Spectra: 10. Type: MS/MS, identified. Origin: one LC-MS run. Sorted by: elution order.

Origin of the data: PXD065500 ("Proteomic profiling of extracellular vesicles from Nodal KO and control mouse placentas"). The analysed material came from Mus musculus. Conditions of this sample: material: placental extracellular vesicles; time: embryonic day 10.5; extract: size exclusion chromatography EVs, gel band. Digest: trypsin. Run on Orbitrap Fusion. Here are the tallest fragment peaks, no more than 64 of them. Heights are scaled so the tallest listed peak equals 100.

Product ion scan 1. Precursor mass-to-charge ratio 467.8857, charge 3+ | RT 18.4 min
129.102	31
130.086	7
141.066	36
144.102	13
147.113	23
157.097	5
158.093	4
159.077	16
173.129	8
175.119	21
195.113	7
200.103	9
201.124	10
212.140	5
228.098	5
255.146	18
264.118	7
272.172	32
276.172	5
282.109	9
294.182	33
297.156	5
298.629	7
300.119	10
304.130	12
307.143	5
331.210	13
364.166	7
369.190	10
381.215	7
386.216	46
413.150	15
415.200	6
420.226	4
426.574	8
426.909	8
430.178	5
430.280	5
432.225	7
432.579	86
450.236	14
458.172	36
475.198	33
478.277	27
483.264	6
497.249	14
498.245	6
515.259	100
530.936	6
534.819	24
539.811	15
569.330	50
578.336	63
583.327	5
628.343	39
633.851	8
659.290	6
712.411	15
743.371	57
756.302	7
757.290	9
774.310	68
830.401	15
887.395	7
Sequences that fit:
  KGC[+58.0055]QPSDIENPR: fairly confident, 90%
Source protein: Integrin beta-1 (Itgb1, P09055); Residues: 73-84; Organism: Mus musculus
Matched peaks:
515.259  y4
774.310  b7
743.371  y6
386.216  y3
628.343  y5
458.172  b4-NH3
475.198  b4
272.172  y2
175.119  y1
255.146  y2-NH3
830.401  y7
497.249  y4-H2O
300.119  internal-PSD
369.190  y3-NH3
757.290  b7-NH3
282.109  internal-PSD-H2O
756.302  b7-H2O
887.395  b8
498.245  y4-H2O 13C
659.290  b6
158.093  y1-NH3

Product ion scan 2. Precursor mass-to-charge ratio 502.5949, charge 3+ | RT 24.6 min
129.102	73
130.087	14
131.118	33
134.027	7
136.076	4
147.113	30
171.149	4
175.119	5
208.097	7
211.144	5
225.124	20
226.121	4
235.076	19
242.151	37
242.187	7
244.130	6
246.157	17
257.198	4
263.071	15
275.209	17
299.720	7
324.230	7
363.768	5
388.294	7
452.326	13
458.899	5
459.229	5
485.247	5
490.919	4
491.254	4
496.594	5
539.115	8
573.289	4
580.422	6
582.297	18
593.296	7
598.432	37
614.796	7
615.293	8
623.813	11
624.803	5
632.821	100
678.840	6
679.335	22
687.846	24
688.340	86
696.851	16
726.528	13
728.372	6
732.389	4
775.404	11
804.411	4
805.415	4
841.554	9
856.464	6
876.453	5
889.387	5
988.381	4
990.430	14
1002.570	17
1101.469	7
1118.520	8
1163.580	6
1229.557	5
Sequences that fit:
  LQTC[+58.0055]C[+58.0055]DKPLLKK: fairly confident, 90%
Source protein: Albumin (Alb, P07724); Residues: 299-310; Organism: Mus musculus
Matched peaks:
632.821  y10 2+
688.340  y11-NH3 2+
129.102  y1-H2O
598.432  y5
242.151  b2
147.113  y1
687.846  y11-H2O 2+
225.124  b2-NH3
235.076  internal-TC[+58.0055]-CO
582.297  y9 2+
275.209  y2
1002.570  y8
696.851  y11 2+
263.071  internal-TC[+58.0055]
130.087  y1-NH3
452.326  internal-KPLL
726.528  y6
623.813  y10-H2O 2+
841.554  y7
539.115  internal-TC[+58.0055]C[+58.0055]D
324.230  internal-PLL
299.720  y5 2+
388.294  y3
242.187  internal-LK
1101.469  b9-NH3
1163.580  y9
244.130  internal-DK
496.594  parent-H2O 3+
211.144  internal-PL
363.768  y6 2+
573.289  y9-H2O 2+
257.198  y2-H2O
988.381  b8-NH3

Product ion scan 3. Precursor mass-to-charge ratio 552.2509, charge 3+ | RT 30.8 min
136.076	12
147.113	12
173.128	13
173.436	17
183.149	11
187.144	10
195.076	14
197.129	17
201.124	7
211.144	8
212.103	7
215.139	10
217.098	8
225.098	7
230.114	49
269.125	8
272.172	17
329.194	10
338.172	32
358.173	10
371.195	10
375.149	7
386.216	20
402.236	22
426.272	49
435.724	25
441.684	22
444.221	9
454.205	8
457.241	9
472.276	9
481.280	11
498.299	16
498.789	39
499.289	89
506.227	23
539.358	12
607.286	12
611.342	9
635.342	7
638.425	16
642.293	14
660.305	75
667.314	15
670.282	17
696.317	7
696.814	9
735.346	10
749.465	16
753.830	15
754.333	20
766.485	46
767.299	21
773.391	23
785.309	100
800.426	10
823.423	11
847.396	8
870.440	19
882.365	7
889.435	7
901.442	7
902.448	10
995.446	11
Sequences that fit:
  HSQTTDDPLC[+58.0055]PPGTK: fairly confident, 90%
Source protein: Collagen alpha-1(IV) chain (Col4a1, P02463); Residues: 1451-1465; Organism: Mus musculus
Matched peaks:
785.309  b7
499.289  y5
660.305  y6
230.114  internal-QT
435.724  y8 2+
773.391  y7
402.236  y4
441.684  b8 2+
767.299  b7-H2O
870.440  y8
670.282  b6
642.293  y6-H2O
147.113  y1
183.149  internal-PL-CO
995.446  b9
481.280  y5-H2O
454.205  b4
211.144  internal-PL
269.125  b5-H2O 2+
882.365  b8
212.103  internal-QT-H2O
225.098  b2

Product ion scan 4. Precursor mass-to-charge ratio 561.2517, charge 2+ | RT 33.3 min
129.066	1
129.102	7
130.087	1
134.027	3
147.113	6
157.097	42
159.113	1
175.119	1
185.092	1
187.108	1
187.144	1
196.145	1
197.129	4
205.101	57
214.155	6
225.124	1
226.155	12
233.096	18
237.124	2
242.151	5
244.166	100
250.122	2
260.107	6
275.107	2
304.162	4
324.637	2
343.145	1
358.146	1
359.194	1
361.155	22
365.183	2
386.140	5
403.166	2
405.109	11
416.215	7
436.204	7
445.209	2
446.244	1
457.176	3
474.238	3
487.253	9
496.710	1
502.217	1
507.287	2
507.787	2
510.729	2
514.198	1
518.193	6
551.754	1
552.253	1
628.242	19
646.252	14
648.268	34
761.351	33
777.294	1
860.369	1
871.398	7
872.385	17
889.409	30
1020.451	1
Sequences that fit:
  TMQIC[+58.0055]AGDPK: fairly confident, 90%
Source protein: Granzyme F (Gzmf, P08883); Residues: 185-194; Organism: Mus musculus
Matched peaks:
244.166  y2
205.101  a2
648.268  y6
761.351  y7
889.409  y8
361.155  b3
233.096  b2
872.385  y8-NH3
226.155  y2-H2O
405.109  internal-C[+58.0055]AGD
487.253  y5
871.398  y8-H2O
129.102  y1-H2O
436.204  y8-H2O 2+
416.215  y4
260.107  internal-MQ
214.155  internal-QI-CO
147.113  y1
242.151  internal-QI
474.238  b4
403.166  internal-QIC[+58.0055]
275.107  internal-IC[+58.0055]
324.637  y6 2+
510.729  y9 2+
445.209  y8 2+
1020.451  y9
343.145  b3-H2O
359.194  y3
552.253  parent-H2O 2+
130.087  y1-NH3
446.244  a4
129.066  internal-AG
502.217  y9-NH3 2+

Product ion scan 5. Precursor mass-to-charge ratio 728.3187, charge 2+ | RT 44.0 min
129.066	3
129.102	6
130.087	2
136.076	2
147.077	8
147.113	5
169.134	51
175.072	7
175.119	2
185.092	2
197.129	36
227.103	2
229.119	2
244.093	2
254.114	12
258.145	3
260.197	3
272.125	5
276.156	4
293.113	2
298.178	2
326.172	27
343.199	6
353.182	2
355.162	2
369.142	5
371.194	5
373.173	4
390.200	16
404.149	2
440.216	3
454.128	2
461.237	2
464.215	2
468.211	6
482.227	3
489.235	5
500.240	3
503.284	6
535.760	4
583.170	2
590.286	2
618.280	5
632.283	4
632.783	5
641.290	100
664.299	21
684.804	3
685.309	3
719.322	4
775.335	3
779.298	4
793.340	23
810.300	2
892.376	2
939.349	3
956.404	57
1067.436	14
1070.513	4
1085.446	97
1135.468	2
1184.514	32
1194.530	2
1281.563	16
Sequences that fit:
  SSPVEYEC[+58.0055]INEK: fairly confident, 90%
Source protein: Copine-3 (Cpne3, Q8BT60); Residues: 242-253; Organism: Mus musculus
Matched peaks:
641.290  y10 2+
1085.446  y8
956.404  y7
169.134  internal-PV-CO
197.129  internal-PV
1184.514  y9
326.172  internal-PVE
793.340  y6
664.299  y5
1281.563  y10
390.200  y3
1067.436  y8-H2O
254.114  b3-H2O
147.077  a2
175.072  b2
343.199  a4
503.284  y4
129.102  y1-H2O
371.194  b4
489.235  internal-PVEY
147.113  y1
272.125  b3
632.783  y10-H2O 2+ 13C
618.280  internal-PVEYE
632.283  y10-H2O 2+
373.173  y3-NH3
719.322  parent-H2O 2+
779.298  internal-PVEYEC[+58.0055]
276.156  y2
482.227  b5-H2O
500.240  b5
685.309  y11 2+ 13C
775.335  y6-H2O
684.804  y11 2+
258.145  y2-H2O
353.182  b4-H2O
229.119  internal-VE
136.076  immonium Y
130.087  y1-NH3
404.149  internal-EC[+58.0055]I
244.093  internal-NE
293.113  internal-EY
583.170  internal-EYEC[+58.0055]
454.128  internal-YEC[+58.0055]
185.092  internal-SP

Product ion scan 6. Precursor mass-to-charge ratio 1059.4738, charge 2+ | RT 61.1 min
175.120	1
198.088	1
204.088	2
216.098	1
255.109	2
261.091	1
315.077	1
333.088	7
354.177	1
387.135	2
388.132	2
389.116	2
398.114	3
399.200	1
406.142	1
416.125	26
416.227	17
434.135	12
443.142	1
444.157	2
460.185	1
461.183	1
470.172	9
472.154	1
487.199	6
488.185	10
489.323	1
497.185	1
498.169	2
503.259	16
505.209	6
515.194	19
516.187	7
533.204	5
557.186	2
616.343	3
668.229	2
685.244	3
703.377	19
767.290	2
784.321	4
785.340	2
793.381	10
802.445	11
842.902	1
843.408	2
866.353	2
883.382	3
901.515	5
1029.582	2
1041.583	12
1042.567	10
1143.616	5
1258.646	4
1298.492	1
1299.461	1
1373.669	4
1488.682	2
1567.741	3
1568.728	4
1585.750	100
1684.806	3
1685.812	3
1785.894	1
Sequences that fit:
  C[+58.0055]GNTVPDDDNQVVSLSPGSR: fairly confident, 90%
Source protein: Laminin subunit beta-1 (Lamb1, P02469); Residues: 643-662; Organism: Mus musculus
Matched peaks:
1585.750  y15
416.125  b4-H2O
515.194  b5-H2O
703.377  y7
416.227  y4
503.259  y5
434.135  b4
802.445  y8
793.381  y15 2+
333.088  b3
505.209  a5
1143.616  y11
533.204  b5
901.515  y9
1258.646  y12
1568.728  y15-NH3
1373.669  y13
1685.812  y16 13C
685.244  internal-PDDDNQ
616.343  y6
1684.806  y16
1567.741  y15-H2O
1029.582  y10
557.186  internal-PDDDN
315.077  b3-H2O
175.120  y1
406.142  a4
1298.492  b12-H2O
198.088  internal-NT-H2O
443.142  internal-PDDD
216.098  internal-NT
399.200  y4-NH3

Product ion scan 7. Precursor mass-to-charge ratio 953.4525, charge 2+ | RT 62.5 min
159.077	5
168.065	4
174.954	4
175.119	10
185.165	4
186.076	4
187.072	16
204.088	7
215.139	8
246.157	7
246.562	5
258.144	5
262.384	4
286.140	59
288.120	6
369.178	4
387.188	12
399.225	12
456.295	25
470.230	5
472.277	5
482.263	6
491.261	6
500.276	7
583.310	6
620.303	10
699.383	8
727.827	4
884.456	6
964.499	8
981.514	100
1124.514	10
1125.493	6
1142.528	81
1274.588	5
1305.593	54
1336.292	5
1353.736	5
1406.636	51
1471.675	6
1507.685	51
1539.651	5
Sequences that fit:
  GEVITTYC[+58.0055]PANNEPIAR: fairly confident, 90%
Source protein: Alpha-aminoadipic semialdehyde dehydrogenase (Aldh7a1, Q9DBF1); Residues: 63-79; Organism: Mus musculus
Matched peaks:
981.514  y9
1142.528  y10
286.140  b3
1305.593  y11
1507.685  y13
1406.636  y12
456.295  y4
187.072  b2
399.225  b4
175.119  y1
1124.514  y10-H2O
215.139  internal-IT
699.383  y6
500.276  b5
246.157  y2
583.310  b6-H2O
491.261  y9 2+
482.263  b5-H2O
884.456  y8
1125.493  y10-NH3
472.277  a5
258.144  a3
159.077  a2

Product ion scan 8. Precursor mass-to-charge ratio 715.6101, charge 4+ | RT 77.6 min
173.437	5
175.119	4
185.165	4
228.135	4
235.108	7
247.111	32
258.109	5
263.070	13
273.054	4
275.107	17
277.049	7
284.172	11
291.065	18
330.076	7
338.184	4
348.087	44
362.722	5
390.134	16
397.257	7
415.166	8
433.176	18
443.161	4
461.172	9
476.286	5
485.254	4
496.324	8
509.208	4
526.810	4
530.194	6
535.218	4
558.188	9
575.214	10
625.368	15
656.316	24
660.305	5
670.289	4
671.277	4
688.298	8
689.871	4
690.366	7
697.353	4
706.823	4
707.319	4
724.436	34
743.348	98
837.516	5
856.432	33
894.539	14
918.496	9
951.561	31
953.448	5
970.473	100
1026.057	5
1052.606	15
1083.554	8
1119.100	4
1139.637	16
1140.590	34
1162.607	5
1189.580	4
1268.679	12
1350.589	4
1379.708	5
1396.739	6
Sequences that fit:
  IC[+58.0055]DFSNASKPQTIQESTGGIVEVLHK: fairly confident, 90%
Source protein: Peroxisomal multifunctional enzyme type 2 (Hsd17b4, P51660); Residues: 276-301; Organism: Mus musculus
Matched peaks:
724.436  y6
247.111  a2
951.561  y9
275.107  b2
1139.637  y11
390.134  b3
625.368  y5
1052.606  y10
894.539  y8
1268.679  y12
284.172  y2
918.496  y17 2+
496.324  y4
690.366  y13-NH3 2+
397.257  y3
1396.739  y13
1026.057  y19 2+
837.516  y7
362.722  y6 2+
1379.708  y13-NH3
476.286  y9 2+
689.871  y13-H2O 2+
228.135  internal-GGI
697.353  internal-PQTIQE
526.810  y10 2+
1350.589  b12

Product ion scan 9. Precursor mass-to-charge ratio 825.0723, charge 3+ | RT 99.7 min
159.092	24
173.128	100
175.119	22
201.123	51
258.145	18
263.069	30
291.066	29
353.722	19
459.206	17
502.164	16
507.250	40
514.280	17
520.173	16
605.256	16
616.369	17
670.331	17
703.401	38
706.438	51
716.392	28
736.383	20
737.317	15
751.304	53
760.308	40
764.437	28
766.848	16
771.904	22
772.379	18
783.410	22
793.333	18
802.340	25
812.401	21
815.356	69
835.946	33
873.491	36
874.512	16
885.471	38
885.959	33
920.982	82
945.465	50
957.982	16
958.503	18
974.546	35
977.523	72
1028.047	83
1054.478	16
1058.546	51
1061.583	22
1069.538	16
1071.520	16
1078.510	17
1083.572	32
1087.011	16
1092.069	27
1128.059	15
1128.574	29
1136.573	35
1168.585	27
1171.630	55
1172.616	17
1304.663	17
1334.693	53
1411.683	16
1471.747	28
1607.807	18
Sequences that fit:
  C[+58.0055]EQTLAVQAHYILNDEAVLER: fairly confident, 90%
Source protein: Alpha-2-macroglobulin-P (A2m, Q6GQT1); Residues: 476-496; Organism: Mus musculus
Matched peaks:
1028.047  y18 2+
920.982  y16 2+
977.523  y17 2+
1171.630  y10
1334.693  y11
1058.546  y9
945.465  y8
885.471  y15 2+
885.959  y15 2+ 13C
1083.572  y19-NH3 2+
263.069  a2
291.066  b2
1471.747  y12
716.392  y6
1092.069  y19 2+
771.904  y13 2+
175.119  y1
736.383  y12 2+
1172.616  y10 13C
502.164  b4-H2O
520.173  b4
Apparently also in the isolation window: TVEEVLGHFGVNESTGLSLEQVK [z=3] - b2 201.123, b4 459.206, y5 616.369, y6 703.401, y9 974.546, y10 1061.583, b10 1069.538, b11 1168.585, y12 1304.663, b13 1411.683, y15 1607.807

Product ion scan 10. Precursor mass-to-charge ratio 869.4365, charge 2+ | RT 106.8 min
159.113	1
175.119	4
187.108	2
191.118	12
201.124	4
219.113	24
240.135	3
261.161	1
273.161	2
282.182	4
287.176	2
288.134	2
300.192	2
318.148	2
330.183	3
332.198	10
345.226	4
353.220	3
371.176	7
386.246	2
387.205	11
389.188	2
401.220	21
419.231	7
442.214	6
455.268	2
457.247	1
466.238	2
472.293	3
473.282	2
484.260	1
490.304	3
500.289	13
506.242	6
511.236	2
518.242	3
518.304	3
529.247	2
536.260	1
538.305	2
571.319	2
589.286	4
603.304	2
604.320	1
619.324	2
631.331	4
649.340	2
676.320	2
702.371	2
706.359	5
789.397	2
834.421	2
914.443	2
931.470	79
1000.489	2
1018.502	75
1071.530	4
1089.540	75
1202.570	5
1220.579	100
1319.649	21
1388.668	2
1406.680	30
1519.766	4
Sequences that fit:
  AFLSVMASPQSLC[+58.0055]GLR: fairly confident, 90%
Source protein: Alpha-2-macroglobulin-P (A2m, Q6GQT1); Residues: 589-604; Organism: Mus musculus
Matched peaks:
1220.579  y11
931.470  y8
1018.502  y9
1089.540  y10
1406.680  y13
219.113  b2
1319.649  y12
401.220  b4-H2O
500.289  b5-H2O
191.118  a2
332.198  b3
419.231  b4
506.242  y4
706.359  y6
1202.570  y11-H2O
1519.766  y14
282.182  internal-LSV-H2O
345.226  y3
201.124  internal-LS
175.119  y1
631.331  b6-H2O
1071.530  y10-H2O
518.304  b5
490.304  a5
389.188  internal-SVMA
1000.489  y9-H2O
702.371  b7-H2O
1388.668  y13-H2O
466.238  y8 2+
834.421  y7
914.443  y8-NH3
300.192  internal-LSV
649.340  b6
318.148  internal-SVM
789.397  b8-H2O
619.324  y5
187.108  internal-SV
261.161  internal-FL
159.113  internal-SV-CO